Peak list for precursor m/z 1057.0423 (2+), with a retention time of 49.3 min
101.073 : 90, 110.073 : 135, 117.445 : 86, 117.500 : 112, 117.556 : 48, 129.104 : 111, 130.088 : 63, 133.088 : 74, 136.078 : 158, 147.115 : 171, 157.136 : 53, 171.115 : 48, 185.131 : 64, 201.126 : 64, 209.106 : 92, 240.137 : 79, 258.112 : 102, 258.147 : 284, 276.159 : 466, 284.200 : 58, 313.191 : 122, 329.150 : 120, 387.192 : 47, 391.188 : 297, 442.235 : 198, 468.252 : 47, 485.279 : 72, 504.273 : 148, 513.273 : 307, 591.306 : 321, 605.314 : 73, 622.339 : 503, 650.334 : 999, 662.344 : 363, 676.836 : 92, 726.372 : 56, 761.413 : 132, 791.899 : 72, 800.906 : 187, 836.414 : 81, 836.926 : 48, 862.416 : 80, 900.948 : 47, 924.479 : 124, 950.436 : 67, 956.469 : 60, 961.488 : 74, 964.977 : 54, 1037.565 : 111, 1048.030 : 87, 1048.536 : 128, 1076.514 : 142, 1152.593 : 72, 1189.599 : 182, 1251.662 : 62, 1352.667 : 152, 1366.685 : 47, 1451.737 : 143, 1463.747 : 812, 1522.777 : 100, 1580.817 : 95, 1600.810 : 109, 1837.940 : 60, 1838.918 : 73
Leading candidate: ALQEAHPDVDIYVASLDEK - very strong, 99%
Modifications: none
Formula: C93H145N23O33
Share of listed intensity explained: 90%
Protein: Uracil phosphoribosyltransferase (upp, A0A2R7ZYI6)
Organism: Carnobacterium divergens
Residues the ladder does not order: A1-L2
Labelled peaks:
101.073 : 90 <imm(Q)>, 110.073 : 135 <imm(H)>, 117.445 : 86 <?>, 117.500 : 112 <?>, 117.556 : 48 <?>, 129.104 : 111 <y1-H2O>, 130.088 : 63 <y1-NH3>, 133.088 : 74 <?>, 136.078 : 158 <imm(Y)>, 147.115 : 171 <y1>, 157.136 : 53 <a2>, 171.115 : 48 <internal VA>, 185.131 : 64 <b2>, 201.126 : 64 <internal SL>, 209.106 : 92 <internal AH>, 240.137 : 79 <?>, 258.112 : 102 <internal QE>, 258.147 : 284 <y2-H2O>, 276.159 : 466 <y2>, 284.200 : 58 <?>, 313.191 : 122 <b3>, 329.150 : 120 <internal QEA>, 387.192 : 47 <internal ASLD>, 391.188 : 297 <y3>, 442.235 : 198 <b4>, 468.252 : 47 <?>, 485.279 : 72 <a5>, 504.273 : 148 <y4>, 513.273 : 307 <b5>, 591.306 : 321 <y5>, 605.314 : 73 <?>, 622.339 : 503 <a6>, 650.334 : 999 <b6>, 662.344 : 363 <y6>, 676.836 : 92 <b12 2+>, 726.372 : 56 <b13 2+>, 761.413 : 132 <y7>, 791.899 : 72 <y14-H2O 2+>, 800.906 : 187 <y14 2+>, 836.414 : 81 <?>, 836.926 : 48 <?>, 862.416 : 80 <b8>, 900.948 : 47 <y16 2+>, 924.479 : 124 <y8>, 950.436 : 67 <?>, 956.469 : 60 <y17-NH3 2+>, 961.488 : 74 <b9>, 964.977 : 54 <y17 2+>, 1037.565 : 111 <y9>, 1048.030 : 87 <prec-H2O 2+>, 1048.536 : 128 <prec-NH3 2+>, 1076.514 : 142 <b10>, 1152.593 : 72 <y10>, 1189.599 : 182 <b11>, 1251.662 : 62 <y11>, 1352.667 : 152 <b12>, 1366.685 : 47 <y12>, 1451.737 : 143 <b13>, 1463.747 : 812 <y13>, 1522.777 : 100 <b14>, 1580.817 : 95 <?>, 1600.810 : 109 <y14>, 1837.940 : 60 <?>, 1838.918 : 73 <?>

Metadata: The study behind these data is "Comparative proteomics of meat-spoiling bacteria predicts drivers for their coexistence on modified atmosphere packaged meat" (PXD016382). Sample conditions: material: bacterial cells; medium: meat simulation medium; time: exponential growth phase. Protease used: trypsin. Instrument used: Q Exactive HF-X. Fragmentation used: HCD.